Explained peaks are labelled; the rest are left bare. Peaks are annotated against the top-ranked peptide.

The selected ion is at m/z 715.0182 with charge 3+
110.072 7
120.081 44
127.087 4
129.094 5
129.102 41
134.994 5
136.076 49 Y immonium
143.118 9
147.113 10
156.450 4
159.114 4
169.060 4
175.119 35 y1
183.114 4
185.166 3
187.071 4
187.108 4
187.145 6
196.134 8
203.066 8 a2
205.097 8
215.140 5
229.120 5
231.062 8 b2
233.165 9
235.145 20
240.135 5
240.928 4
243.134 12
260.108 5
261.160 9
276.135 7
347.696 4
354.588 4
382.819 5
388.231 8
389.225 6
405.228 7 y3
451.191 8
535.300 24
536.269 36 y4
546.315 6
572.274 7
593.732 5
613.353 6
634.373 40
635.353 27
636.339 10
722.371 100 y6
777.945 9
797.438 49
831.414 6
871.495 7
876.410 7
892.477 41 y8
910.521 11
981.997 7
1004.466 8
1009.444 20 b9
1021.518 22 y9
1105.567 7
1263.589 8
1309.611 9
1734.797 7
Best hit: DDGSTYKIELEGISVMVMR
Estimated probability: 90%
Alternative assignments: none
Molecular formula: C91H151N23O32S2 | Monoisotopic mass: 2142.0337 Da | Explained intensity: 37% | Bonds covered: 8 of 18 | Protein: Gigaxonin (GAN, Q9H2C0) | Taxon: Homo sapiens | Precursor neutral mass: 2142.033 Da | Order taken from the database: G3-E9, G12-I13, S14-V15, V17-M18

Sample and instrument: The sample was prepared from Homo sapiens. Proteins were proteolysed with trypsin. How were the ions fragmented? By HCD.